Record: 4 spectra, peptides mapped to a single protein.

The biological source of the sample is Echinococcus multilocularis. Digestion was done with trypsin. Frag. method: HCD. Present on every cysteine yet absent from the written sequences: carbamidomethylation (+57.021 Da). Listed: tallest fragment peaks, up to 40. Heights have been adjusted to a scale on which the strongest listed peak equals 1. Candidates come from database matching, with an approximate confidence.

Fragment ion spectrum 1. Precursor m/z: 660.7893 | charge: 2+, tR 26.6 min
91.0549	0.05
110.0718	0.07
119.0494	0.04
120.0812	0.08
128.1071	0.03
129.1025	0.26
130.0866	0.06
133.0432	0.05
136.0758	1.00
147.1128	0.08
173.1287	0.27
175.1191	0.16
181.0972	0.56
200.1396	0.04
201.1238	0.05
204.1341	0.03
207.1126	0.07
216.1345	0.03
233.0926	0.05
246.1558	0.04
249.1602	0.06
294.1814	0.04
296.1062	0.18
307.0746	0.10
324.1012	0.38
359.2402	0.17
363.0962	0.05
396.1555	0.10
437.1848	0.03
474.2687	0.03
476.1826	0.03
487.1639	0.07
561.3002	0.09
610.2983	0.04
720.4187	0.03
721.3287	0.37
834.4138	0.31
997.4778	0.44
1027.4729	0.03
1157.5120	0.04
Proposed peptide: YCYICSDIAR
Certainty: very high, 99%
Matched peaks:
133.04: imm(C(cam))
136.08: imm(Y)
175.12: y1
246.16: y2
296.11: a2
324.10: b2
359.24: y3
363.10: int CSD
437.18: int CYI
474.27: y4
476.18: int ICSD
487.16: b3
561.30: y5
721.33: y6
834.41: y7
997.48: y8
1157.51: y9

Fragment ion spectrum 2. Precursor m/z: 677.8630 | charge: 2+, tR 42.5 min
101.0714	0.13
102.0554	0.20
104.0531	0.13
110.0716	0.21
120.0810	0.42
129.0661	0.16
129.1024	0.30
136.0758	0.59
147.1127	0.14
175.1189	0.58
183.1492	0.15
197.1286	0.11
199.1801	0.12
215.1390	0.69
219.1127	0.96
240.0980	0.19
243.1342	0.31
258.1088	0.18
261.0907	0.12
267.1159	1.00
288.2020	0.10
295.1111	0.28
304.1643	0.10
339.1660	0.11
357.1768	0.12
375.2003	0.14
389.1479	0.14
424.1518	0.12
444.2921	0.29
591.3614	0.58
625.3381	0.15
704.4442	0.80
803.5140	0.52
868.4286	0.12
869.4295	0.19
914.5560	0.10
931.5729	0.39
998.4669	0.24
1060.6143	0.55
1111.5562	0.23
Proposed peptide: YMEQVIFGVLR
Certainty: very high, 99%
Matched peaks:
101.07: imm(Q)
102.06: imm(E)
104.05: imm(M)
120.08: imm(F)
136.08: imm(Y)
175.12: y1
240.10: int EQ-18
258.11: int EQ
261.09: int ME
267.12: a2
288.20: y2
295.11: b2
304.16: int FGV
339.17: int EQV-18
357.18: int EQV
389.15: int MEQ
424.15: b3
444.29: y4
591.36: y5
704.44: y6
803.51: y7
931.57: y8
1060.61: y9

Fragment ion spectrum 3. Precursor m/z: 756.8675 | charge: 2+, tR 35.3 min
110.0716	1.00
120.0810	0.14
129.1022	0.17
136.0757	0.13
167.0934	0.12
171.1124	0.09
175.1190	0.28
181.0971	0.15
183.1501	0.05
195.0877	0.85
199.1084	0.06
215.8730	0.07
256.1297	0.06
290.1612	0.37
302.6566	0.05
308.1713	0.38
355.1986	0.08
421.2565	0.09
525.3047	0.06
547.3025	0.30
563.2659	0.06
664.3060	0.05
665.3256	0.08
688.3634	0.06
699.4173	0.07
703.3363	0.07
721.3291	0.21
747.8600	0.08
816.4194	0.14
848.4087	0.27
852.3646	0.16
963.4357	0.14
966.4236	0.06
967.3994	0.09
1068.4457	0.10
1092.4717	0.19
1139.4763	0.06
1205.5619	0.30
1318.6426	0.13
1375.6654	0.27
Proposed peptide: HGIIEDWDLMQR
Certainty: very high, 99%
Matched peaks:
110.07: imm(H)
167.09: a2
171.11: int GI
175.12: y1
195.09: b2
290.16: b3-18
308.17: b3
421.26: b4
547.30: y4
665.33: b6
747.86: parent-18^2
848.41: y6
963.44: y7
966.42: b8
1092.47: y8
1205.56: y9
1318.64: y10
1375.67: y11
Probable co-eluting peptide: IPSAVGYQPTLATDMGTMQER [z=3] - b6 525.30, y5 664.31, b7 688.36, y6 721.33, b8 816.42, y7 852.36, y8 967.40, y9 1068.45, y10 1139.48

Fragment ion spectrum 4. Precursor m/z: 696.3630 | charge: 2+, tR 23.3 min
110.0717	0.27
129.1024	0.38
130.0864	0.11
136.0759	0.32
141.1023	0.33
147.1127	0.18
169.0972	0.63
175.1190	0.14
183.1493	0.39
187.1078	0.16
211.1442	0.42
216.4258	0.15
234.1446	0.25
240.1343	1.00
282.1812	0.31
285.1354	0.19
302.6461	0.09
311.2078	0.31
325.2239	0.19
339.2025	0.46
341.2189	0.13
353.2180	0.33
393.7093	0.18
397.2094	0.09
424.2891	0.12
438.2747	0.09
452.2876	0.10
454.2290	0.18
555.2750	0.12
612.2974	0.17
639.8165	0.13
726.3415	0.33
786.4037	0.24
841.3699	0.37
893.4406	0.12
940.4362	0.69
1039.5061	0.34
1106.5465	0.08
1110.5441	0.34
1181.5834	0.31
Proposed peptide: LPAAVVDNGTGYSK
Certainty: very high, 99%
Matched peaks:
129.10: y1-18
130.09: y1-17
136.08: imm(Y)
141.10: int PA-28
147.11: y1
169.10: int PA
183.15: a2
211.14: b2
234.14: y2
240.13: int PAA
282.18: b3
325.22: a4
339.20: int PAAV
341.22: int AAVV
353.22: b4
397.21: y3
424.29: a5
452.29: b5
454.23: y4
555.28: y5
612.30: y6
639.82: y13^2
726.34: y7
841.37: y8
940.44: y9
1039.51: y10
1110.54: y11
1181.58: y12

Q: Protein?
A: Actin protein 3B (EmuJ_000292600, A0A068XZE9).

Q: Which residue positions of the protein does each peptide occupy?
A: LPAAVVDNGTGYSK (5-18), HGIIEDWDLMQR (83-94), YMEQVIFGVLR (95-105), YCYICSDIAR (234-243).

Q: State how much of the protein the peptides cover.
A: Of 454 residues, they cover 47 (10%).